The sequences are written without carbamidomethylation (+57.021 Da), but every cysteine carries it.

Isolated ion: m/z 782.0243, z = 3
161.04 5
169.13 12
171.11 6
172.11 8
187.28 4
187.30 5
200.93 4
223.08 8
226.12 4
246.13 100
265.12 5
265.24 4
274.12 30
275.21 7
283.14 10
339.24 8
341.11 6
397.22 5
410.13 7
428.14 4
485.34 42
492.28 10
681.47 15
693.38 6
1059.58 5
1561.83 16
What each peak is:
b3 341.11
b4-H2O 410.13
b4 428.14
y6 693.38
Shortlist:
1. [-17.0265]-QNDSFETDLKMDMLGKDAFR (0.60)
Neutral mass: 2343.051 Da

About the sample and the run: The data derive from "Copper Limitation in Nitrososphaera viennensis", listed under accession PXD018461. Sample source (organism): Nitrososphaera viennensis EN76. Recorded for this sample: strain: EN76; material: cells; treatment: copper limitation (TETA chelator); time: 13 days; extract: TRIzol protein extract. Proteolysis was carried out with trypsin. Mass spectrometer: Q Exactive Plus. Fragments with a clear isotope pattern were recalculated as singly charged ions.